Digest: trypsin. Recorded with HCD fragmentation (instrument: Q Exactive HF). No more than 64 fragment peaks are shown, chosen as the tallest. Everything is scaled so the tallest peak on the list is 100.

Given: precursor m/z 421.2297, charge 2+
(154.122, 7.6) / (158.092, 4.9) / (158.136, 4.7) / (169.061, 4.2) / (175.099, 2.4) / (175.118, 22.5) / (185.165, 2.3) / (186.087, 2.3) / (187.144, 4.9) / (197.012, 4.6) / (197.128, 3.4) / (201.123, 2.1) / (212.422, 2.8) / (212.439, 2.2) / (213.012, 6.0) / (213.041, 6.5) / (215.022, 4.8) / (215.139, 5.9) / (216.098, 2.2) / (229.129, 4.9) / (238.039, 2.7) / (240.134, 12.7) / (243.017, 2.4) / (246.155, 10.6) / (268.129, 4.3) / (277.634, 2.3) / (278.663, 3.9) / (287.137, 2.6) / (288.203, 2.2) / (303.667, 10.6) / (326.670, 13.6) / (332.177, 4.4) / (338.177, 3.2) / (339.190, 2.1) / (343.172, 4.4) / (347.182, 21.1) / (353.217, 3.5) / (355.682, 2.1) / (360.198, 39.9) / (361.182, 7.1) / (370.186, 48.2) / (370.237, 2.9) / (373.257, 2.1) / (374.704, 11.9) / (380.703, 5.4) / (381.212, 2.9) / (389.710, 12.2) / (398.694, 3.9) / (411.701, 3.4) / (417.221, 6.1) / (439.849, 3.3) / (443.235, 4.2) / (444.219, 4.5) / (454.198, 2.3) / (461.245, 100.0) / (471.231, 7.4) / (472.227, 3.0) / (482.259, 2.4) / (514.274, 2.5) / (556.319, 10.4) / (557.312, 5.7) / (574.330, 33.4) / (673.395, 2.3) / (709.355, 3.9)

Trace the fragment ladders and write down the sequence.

Precursor m/z = 421.2297, charge = 2+, neutral mass = 840.445 Da.

Reading from the C-terminal end, the y series starts at water plus a proton (19.018):
y1 175.118: +156.100 = R
y2 246.155: +71.037 = A
y3 360.198: +114.043 = N
y4 461.245: +101.047 = T
y5 574.330: +113.085 = L/I
y6 673.395: +99.065 = V
Final y -> MH+: 168.06 = a stretch that the mass alone does not identify

The b series is read from the N-terminus and starts from a proton (1.007):
b 169.061: +168.054 = a stretch that the mass alone does not identify
b 268.129: +99.068 = V
b 381.212: +113.083 = L/I
b 482.259: +101.047 = T
Mass difference, last b ion to MH+ minus H2O: 341.18 = a stretch that the mass alone does not identify

Sequence with mass gaps: [168.054 Da]VLTNAR. Each L may be isoleucine.

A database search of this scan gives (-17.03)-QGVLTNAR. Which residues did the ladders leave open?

The gap of 168.054 is (-17.03)-QG, calculated 168.053.
The whole peptide comes to 840.445 Da, against 840.445 measured.

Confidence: confident
Fragment ions:
- 158.092: y1-NH3
- 169.061: b2
- 175.118: y1
- 186.087: int NA
- 187.144: int LT-CO
- 197.128: int LT-H2O
- 215.139: int LT
- 216.098: int TN
- 229.129: y2-NH3
- 240.134: a3
- 246.155: y2
- 268.129: b3
- 278.663: y5-H2O(2+)
- 343.172: y3-NH3
- 353.217: a4
- 360.198: y3
- 381.212: b4
- 443.235: y4-H2O
- 444.219: y4-NH3
- 461.245: y4
- 482.259: b5
- 556.319: y5-H2O
- 574.330: y5
- 673.395: y6